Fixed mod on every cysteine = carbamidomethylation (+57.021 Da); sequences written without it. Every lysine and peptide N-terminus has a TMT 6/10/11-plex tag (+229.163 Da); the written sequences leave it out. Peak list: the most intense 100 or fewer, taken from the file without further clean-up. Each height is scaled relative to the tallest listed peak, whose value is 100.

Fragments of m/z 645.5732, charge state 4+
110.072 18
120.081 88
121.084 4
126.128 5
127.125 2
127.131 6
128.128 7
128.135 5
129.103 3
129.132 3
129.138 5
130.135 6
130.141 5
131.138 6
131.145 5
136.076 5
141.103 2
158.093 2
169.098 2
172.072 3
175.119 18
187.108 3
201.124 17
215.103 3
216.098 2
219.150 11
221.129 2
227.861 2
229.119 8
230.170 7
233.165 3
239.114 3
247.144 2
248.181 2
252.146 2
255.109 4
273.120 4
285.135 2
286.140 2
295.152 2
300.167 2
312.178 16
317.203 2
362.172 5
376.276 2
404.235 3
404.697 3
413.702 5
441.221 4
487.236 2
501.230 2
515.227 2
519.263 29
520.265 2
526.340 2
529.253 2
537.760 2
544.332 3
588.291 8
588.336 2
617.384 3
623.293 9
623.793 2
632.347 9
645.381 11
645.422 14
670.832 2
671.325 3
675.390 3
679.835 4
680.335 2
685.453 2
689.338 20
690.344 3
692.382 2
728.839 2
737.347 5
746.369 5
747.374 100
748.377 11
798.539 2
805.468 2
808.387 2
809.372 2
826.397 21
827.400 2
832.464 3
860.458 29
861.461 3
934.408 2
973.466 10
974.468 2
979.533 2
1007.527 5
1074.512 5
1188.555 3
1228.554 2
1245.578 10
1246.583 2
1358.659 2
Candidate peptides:
* SSDLDLFVDIGNTFHTFEHR, probability 0.99
Mods: only the fixed ones
Calculated mass: 2578.2655 Da
Source protein: Terminal uridylyltransferase Tailor (Tailor, Q9VI58)
Location: 276-295
Taxon: Drosophila melanogaster
Order taken from the database: none
Peak annotations:
- H immonium, 110.072
- F immonium, 120.081
- F immonium isotope, 121.084
- reporter ion, 126.128
- reporter ion, 127.125
- reporter ion, 127.131
- reporter ion, 128.128
- reporter ion, 128.135
- reporter ion, 129.132
- reporter ion, 129.138
- reporter ion, 130.135
- reporter ion, 130.141
- reporter ion, 131.138
- reporter ion, 131.145
- y1-NH3, 158.093
- internal GN, 172.072
- y1, 175.119
- internal VD-CO, 187.108
- internal DL-CO, 201.124
- internal VD, 215.103
- internal NT, 216.098
- internal FV-CO, 219.150
- internal DL, 229.119
- tag ion, 230.170
- internal HT, 239.114
- internal FV, 247.144
- internal GNT-H2O, 255.109
- internal GNT, 273.120
- internal FH, 285.135
- internal DIG, 286.140
- y2-NH3, 295.152
- y2, 312.178
- b1, 317.203
- internal FVD, 362.172
- b2, 404.235
- y6-H2O++, 404.697
- y6++, 413.702
- y3, 441.221
- y7++, 487.236
- internal HTFE, 515.227
- b3, 519.263
- b3 isotope, 520.265
- y8++, 537.760
- y4, 588.291
- y10++, 623.293
- y10++ isotope, 623.793
- b4, 632.347
- y11-H2O++, 670.832
- y5-H2O, 671.325
- y11++, 679.835
- y11++ isotope, 680.335
- y5, 689.338
- y5 isotope, 690.344
- y12-NH3++, 728.839
- y12++, 737.347
- b5, 747.374
- b5 isotope, 748.377
- y6-H2O, 808.387
- y6-NH3, 809.372
- y6, 826.397
- y6 isotope, 827.400
- a6, 832.464
- b6, 860.458
- b6 isotope, 861.461
- y7, 973.466
- y7 isotope, 974.468
- a7, 979.533
- b7, 1007.527
- y8, 1074.512
- y9, 1188.555
- y10-NH3, 1228.554
- y10, 1245.578
- y10 isotope, 1246.583
- y11, 1358.659

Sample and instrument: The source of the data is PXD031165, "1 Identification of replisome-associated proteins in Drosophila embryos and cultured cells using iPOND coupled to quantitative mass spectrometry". The sample comes from Drosophila melanogaster. The sample: extract: iPOND streptavidin pull-down of EdU-labelled nascent chromatin; multiplexed conditions: EdU pulse and thymidine chase replicates. The proteins underwent trypsin digestion. Precursor fragmentation: HCD.